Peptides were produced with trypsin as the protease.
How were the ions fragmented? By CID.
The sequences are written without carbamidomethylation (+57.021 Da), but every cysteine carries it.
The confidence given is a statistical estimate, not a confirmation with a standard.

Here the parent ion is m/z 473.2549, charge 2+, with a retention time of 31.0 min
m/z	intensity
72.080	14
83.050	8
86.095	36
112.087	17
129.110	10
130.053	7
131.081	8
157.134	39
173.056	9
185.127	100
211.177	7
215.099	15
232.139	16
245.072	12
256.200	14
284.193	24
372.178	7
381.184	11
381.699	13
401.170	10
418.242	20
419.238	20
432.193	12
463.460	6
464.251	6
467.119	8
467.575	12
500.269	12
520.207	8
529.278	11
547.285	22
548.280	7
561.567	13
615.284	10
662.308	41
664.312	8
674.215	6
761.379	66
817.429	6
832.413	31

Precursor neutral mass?
First m/z − 1.00728, then × 2: 944.495 Da.

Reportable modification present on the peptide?
No, none.

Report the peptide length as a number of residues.
Number of residues: 9.

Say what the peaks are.
  72.080 V immonium
  86.095 L/I immonium
  112.087 R-NH3 immonium
  157.134 a2
  185.127 b2
  232.139 y2
  256.200 a3
  284.193 b3
  418.242 y4
  464.251 prec-H2O^2
  529.278 y5-H2O
  547.285 y5
  662.308 y6
  761.379 y7
  832.413 y8

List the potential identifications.
LAVDESVGR
ID confidence: near certain, 99%
Also possible: none close